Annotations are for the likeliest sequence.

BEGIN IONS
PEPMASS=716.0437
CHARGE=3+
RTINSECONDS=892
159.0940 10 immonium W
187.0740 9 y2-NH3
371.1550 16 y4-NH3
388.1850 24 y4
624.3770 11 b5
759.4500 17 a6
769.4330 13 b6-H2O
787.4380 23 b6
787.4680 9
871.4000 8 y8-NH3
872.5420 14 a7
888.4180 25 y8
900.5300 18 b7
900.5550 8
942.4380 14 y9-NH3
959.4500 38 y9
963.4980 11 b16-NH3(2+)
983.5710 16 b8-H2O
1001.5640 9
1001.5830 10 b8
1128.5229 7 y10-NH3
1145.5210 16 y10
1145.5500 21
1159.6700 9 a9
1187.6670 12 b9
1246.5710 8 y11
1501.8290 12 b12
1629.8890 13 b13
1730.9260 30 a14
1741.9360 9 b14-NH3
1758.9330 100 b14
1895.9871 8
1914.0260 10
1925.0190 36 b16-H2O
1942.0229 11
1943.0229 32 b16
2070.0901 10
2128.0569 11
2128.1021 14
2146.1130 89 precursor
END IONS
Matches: {"LPREKYLTWASRQEPSQG": "99%"}
Mods: none
Monoisotopic mass: 2145.0967 Da
Mass error: +5.9 ppm
Bonds covered: 10 of 17
Measured neutral mass: 2145.109 Da
Order taken from the database: L1-K5, S11-R12, P15-S16, Q17-G18

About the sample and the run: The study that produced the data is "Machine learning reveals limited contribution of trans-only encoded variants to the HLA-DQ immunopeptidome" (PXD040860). Taxonomy: Homo sapiens. Experimental condition: run type: fraction series; strain: IHW09100; material: HLA-homozygous B lymphoblastoid cells; medium: RPMI with 15% fetal bovine serum and sodium pyruvate; extract: HLA-DQ-bound peptides (SPVL3 antibody affinity eluate); fraction: RP-HPLC fraction 20. No digest: the peptides were measured without adding a protease. Spectra from TripleTOF 5600.